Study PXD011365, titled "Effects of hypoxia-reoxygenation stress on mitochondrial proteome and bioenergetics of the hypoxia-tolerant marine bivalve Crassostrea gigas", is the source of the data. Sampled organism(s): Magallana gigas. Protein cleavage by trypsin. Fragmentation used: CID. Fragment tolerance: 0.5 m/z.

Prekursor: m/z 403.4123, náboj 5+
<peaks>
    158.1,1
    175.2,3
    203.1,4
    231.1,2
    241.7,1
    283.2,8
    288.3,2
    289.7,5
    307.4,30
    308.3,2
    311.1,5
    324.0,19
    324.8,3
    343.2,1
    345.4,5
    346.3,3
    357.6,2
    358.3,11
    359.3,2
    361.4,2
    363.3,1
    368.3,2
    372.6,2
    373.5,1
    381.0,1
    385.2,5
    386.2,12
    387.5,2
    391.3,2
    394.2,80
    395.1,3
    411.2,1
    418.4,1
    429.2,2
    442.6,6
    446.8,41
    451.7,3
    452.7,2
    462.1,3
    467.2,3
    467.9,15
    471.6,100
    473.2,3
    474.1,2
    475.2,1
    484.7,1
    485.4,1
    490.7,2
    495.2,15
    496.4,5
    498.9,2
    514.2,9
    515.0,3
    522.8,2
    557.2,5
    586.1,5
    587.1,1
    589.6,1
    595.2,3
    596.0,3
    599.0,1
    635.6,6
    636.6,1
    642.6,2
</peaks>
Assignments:
y1 175.2
y5(2+) 307.4
y8(3+) 324.0
b7(2+) 394.2
b12(3+) 467.9
y13(3+) or b9-18(2+) 514.2
Suggested sequence: MVNEALKEEIKDMHGLR, probability 98%
Modified residues: none
Elemental formula: C85H145N25O27S2
Theoretical neutral mass: 2012.0183 Da
Share of listed intensity explained: 33%
Bond coverage: 4 of 16
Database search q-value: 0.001
From protein: BolA-like protein 3 (A0A8W8K8H5)
Location: 81-97
Organism: Magallana gigas